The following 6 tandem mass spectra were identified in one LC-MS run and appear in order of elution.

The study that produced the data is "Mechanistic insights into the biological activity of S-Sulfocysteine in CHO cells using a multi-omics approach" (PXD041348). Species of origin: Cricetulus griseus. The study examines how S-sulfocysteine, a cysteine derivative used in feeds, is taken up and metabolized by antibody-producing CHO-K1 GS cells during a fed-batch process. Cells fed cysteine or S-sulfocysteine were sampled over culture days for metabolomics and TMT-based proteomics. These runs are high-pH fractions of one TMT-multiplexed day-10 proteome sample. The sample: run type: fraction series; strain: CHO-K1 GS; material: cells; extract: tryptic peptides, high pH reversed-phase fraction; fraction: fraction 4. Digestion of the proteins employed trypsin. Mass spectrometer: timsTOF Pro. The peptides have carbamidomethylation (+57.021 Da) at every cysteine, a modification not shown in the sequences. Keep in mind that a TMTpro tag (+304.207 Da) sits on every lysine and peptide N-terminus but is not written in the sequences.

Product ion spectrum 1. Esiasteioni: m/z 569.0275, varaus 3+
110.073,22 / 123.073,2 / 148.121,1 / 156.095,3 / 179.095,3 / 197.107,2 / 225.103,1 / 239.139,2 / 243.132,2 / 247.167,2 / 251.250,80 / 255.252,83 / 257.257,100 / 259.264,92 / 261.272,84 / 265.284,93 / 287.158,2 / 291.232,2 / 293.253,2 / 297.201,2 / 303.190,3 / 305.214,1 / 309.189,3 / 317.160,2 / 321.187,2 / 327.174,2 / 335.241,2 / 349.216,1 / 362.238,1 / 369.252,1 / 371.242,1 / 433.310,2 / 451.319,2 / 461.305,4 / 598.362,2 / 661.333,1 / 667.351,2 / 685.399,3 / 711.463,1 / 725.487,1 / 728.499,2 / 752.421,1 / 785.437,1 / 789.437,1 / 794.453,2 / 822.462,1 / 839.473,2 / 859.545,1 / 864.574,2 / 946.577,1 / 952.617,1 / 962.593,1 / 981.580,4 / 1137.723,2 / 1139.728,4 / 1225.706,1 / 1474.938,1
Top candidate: GVHSHKK
Assignment confidence: 0.90
Modified residues: only the fixed ones
Theoretical neutral mass: 1704.0617 Da
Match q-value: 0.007
Neutral mass: 1704.061 Da
Peak identities:
ion	m/z
y_1+	451.319
b_1+	362.238
b_2+	461.305
b_3+	598.362
b_4+	685.399
b_5+	822.462
a_2+	433.310
imm H	110.073
cleaved tag	305.214

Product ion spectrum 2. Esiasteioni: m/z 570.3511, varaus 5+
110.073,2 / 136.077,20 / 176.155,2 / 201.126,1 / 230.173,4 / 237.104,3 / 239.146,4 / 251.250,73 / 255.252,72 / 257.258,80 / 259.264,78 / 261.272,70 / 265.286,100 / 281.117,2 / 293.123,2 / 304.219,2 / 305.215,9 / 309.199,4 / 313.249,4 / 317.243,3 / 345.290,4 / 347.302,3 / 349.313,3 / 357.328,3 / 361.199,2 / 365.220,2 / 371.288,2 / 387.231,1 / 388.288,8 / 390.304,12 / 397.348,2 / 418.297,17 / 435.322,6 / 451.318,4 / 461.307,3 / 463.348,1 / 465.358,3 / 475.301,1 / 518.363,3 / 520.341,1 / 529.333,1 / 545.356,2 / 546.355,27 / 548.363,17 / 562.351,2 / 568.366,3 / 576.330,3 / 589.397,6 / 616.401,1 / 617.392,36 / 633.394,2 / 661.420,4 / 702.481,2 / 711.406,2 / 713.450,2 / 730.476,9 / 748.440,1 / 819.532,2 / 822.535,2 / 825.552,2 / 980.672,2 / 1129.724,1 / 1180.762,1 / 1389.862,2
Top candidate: IQALLDKYNAEKPK
Assignment confidence: 0.99
Modified residues: only the fixed ones
Theoretical neutral mass: 2846.7376 Da
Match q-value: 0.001
Protein: Catalase (Cat, G3GYY6)
Neutral mass: 2846.719 Da
Peak identities:
ion	m/z
y_1+	451.318
y_3+	980.672
b_1+	418.297
b_2+	546.355
b_3+	617.392
b_4+	730.476
b_2-NH3+	529.333
b_4-NH3+	713.450
b_5-H2O+	825.552
a_1+	390.304
a_2+	518.363
a_3+	589.397
a_4+	702.481
int(LDK)	661.420
imm Y	136.077
cleaved tag	305.215

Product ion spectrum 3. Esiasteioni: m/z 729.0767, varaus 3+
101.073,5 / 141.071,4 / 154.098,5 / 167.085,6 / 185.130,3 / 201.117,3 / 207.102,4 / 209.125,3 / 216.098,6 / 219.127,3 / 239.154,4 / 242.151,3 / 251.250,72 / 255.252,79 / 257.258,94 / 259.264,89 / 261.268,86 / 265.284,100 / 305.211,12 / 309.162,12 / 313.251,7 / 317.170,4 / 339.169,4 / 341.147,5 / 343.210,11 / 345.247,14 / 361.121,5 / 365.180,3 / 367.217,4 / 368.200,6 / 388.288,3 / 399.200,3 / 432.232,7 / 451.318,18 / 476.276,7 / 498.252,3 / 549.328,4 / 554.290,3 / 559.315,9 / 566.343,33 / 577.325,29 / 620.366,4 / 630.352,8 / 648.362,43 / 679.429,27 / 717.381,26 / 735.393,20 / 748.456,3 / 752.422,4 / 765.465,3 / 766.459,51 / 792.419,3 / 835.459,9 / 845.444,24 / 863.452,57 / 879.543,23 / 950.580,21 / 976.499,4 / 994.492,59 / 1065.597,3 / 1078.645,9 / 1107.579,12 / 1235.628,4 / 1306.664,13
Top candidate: GNTASQMIQALSLDK
Assignment confidence: 0.99
Modified residues: only the fixed ones
Theoretical neutral mass: 2184.2069 Da
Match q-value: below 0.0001
Neutral mass: 2184.208 Da
Peak identities:
ion	m/z
y_1+	451.318
y_2+	566.343
y_3+	679.429
y_4+	766.459
y_5+	879.543
y_6+	950.580
y_7+	1078.645
b_2+	476.276
b_3+	577.325
b_4+	648.362
b_5+	735.393
b_6+	863.452
b_7+	994.492
b_8+	1107.579
b_9+	1235.628
b_10+	1306.664
y_4-H2O+	748.456
b_3-H2O+	559.315
b_4-H2O+	630.352
b_5-H2O+	717.381
b_6-H2O+	845.444
a_3+	549.328
a_4+	620.366
a_6+	835.459
int(NT)	216.098
int(IQ)	242.151
cleaved tag	305.211

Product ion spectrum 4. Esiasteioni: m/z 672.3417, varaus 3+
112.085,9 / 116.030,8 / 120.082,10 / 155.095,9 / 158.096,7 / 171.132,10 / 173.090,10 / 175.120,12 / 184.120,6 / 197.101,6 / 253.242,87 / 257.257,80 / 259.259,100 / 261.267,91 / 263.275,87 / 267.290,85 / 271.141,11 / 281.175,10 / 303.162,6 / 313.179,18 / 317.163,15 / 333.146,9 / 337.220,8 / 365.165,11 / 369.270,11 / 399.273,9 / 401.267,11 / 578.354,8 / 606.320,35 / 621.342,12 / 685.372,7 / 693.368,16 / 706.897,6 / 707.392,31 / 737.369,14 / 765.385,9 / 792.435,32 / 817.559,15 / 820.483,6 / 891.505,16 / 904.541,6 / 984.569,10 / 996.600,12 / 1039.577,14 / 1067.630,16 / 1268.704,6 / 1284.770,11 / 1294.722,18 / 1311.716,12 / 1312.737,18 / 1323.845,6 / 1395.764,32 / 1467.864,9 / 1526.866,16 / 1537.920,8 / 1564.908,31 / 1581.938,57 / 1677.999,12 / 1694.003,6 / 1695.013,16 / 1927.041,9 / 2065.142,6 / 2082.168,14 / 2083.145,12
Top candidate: WDMCNLVVNLQYR
Assignment confidence: 0.90
Modified residues: only the fixed ones
Theoretical neutral mass: 2014.0089 Da
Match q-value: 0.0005
Neutral mass: 2014.003 Da
Peak identities:
ion	m/z
y_1+	175.120
y_5+	693.368
y_6+	792.435
y_7+	891.505
b_2+	606.320
b_3+	737.369

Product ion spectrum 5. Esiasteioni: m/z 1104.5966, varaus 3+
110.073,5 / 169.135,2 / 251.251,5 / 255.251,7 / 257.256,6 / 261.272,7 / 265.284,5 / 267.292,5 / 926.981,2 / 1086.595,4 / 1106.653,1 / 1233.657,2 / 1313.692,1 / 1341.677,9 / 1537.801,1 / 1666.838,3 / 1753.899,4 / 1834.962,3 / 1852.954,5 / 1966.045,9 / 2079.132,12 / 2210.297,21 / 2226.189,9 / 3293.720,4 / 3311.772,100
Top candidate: NVLCVEHGQPVESVLLFPSGGLLVSSGGR
Assignment confidence: 0.90
Modified residues: only the fixed ones
Theoretical neutral mass: 3310.7668 Da
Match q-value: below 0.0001
Protein: U3 small nucleolar RNA-associated protein 15 homolog (LOC100755487, A0A8C2M625)
Neutral mass: 3310.768 Da
Peak identities:
ion	m/z
y_12+	1086.595
y_13+	1233.657
b_9+	1341.677
b_11+	1537.801
b_12+	1666.838
b_13+	1753.899
b_14+	1852.954
b_14++	926.981
b_15+	1966.045
b_16+	2079.132
b_17+	2226.189
b_14-H2O+	1834.962
a_9+	1313.692
parent+	3311.772
imm H	110.073

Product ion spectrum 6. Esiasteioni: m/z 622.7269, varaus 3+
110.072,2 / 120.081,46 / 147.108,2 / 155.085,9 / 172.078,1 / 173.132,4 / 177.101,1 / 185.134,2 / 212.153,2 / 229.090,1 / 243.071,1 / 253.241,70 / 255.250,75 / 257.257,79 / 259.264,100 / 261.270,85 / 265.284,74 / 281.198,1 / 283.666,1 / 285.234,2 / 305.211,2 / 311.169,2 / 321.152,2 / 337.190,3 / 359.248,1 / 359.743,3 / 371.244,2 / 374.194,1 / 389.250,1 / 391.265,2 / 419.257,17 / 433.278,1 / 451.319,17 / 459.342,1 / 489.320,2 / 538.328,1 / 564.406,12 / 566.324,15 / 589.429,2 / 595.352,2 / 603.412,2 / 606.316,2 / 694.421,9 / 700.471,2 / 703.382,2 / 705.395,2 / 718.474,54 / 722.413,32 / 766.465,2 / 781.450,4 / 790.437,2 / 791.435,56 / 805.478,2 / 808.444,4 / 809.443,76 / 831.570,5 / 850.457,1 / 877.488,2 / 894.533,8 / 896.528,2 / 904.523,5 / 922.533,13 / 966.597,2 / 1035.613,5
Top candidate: NFGVSLLLPGLK
Assignment confidence: 0.99
Modified residues: only the fixed ones
Theoretical neutral mass: 1865.1636 Da
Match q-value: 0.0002
Protein: Small ribosomal subunit protein mS27 (Mrps27, G3HIT8)
Neutral mass: 1865.159 Da
Peak identities:
ion	m/z
y_1+	451.319
y_2+	564.406
y_4+	718.474
y_4++	359.743
y_5+	831.570
b_1+	419.257
b_2+	566.324
b_4+	722.413
b_5+	809.443
b_6+	922.533
b_7+	1035.613
y_3-H2O+	603.412
y_4-H2O+	700.471
b_3-NH3+	606.316
b_4-NH3+	705.395
b_5-H2O+	791.435
b_6-H2O+	904.523
a_1+	391.265
a_2+	538.328
a_3+	595.352
a_4+	694.421
a_5+	781.450
a_6+	894.533
imm F	120.081
cleaved tag	305.211